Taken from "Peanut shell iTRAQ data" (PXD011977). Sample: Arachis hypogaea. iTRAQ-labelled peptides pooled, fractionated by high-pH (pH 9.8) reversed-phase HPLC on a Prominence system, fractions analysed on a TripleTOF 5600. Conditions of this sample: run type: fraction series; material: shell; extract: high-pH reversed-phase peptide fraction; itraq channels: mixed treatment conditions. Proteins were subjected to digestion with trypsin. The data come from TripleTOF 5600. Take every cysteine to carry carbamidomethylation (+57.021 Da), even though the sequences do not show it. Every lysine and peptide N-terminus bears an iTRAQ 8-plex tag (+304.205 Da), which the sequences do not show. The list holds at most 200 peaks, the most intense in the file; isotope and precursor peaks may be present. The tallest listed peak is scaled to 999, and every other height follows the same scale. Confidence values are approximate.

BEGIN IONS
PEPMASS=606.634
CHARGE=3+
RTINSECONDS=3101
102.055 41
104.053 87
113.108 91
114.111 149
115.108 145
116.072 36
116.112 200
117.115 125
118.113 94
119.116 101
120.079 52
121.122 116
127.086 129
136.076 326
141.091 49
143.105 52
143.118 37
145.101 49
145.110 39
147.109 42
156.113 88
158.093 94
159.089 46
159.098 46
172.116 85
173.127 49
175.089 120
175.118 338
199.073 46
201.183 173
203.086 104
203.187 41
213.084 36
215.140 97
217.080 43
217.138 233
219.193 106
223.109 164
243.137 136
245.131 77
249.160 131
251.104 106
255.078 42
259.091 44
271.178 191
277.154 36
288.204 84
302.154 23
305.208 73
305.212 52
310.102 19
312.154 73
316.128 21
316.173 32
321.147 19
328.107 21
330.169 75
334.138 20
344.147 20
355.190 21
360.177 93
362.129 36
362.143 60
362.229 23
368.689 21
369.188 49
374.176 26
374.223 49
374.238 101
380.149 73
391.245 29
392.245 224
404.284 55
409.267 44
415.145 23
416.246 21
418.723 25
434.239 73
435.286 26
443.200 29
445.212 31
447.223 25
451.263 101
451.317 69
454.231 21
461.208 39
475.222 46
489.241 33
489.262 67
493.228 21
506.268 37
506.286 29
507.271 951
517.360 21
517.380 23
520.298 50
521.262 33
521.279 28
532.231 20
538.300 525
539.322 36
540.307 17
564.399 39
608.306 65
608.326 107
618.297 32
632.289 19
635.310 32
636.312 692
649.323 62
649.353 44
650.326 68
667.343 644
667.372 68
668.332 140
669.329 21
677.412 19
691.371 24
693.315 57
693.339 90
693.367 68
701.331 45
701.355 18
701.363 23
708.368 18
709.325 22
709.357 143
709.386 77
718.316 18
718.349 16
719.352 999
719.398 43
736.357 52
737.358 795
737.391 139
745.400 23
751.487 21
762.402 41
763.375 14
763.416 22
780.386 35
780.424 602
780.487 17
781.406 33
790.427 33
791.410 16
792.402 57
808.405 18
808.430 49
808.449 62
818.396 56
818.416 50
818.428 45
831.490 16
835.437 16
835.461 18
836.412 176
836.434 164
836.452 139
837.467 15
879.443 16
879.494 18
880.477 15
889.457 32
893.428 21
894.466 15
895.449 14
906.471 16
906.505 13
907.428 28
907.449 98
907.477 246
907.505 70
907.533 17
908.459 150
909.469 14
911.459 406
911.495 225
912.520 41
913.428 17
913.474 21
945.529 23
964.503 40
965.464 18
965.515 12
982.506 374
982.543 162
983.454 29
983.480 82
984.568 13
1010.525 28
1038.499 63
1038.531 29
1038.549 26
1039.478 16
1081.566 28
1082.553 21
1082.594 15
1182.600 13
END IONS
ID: SDETVAMIESYLR
ID confidence: 0.99
Monoisotopic mass: 1816.9184 Da | Intensity explained: 63% | Backbone bonds with an ion: 12 of 12 | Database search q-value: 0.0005 | Observed mass: 1816.880 Da | Order taken from the database: none
Fragment ions:
m/z 102.055: imm. E
m/z 104.053: imm. M
m/z 113.108: reporter
m/z 114.111: reporter
m/z 115.108: reporter
m/z 116.112: reporter
m/z 117.115: reporter
m/z 118.113: reporter
m/z 119.116: reporter
m/z 121.122: reporter
m/z 136.076: imm. Y
m/z 158.093: y1-17
m/z 175.089: AM-28 internal
m/z 175.118: y1
m/z 199.073: ES-18 internal
m/z 203.086: AM internal
m/z 217.080: ES internal
m/z 217.138: MI-28 internal
m/z 223.109: SY-28 internal
m/z 245.131: MI internal
m/z 249.160: YL-28 internal
m/z 251.104: SY internal
m/z 271.178: y2-17
m/z 277.154: YL internal
m/z 288.204: y2
m/z 302.154: VAM internal
m/z 305.212: whole tag
m/z 374.176: MIE internal
m/z 392.245: b1
m/z 434.239: y3-17
m/z 445.212: AMIE internal
m/z 447.223: y7-18^2+
m/z 451.263: y3
m/z 461.208: MIES internal
m/z 489.262: b2-18
m/z 493.228: IESY internal
m/z 507.271: b2
m/z 520.298: y4-18
m/z 521.279: y4-17
m/z 538.300: y4
m/z 608.326: a3
m/z 618.297: b3-18
m/z 636.312: b3
m/z 649.323: y5-18
m/z 650.326: y5-17
m/z 667.343: y5
m/z 719.352: b4-18
m/z 737.358: b4
m/z 762.402: y6-18
m/z 780.424: y6
m/z 808.430: a5
m/z 818.416: b5-18
m/z 836.434: b5
m/z 889.457: b6-18
m/z 907.477: b6
m/z 909.469: prec^2+
m/z 911.459: y7
m/z 964.503: y8-18
m/z 965.464: y8-17
m/z 965.515: y8-18 M+1
m/z 982.506: y8
m/z 1038.499: b7
m/z 1081.566: y9
m/z 1182.600: y10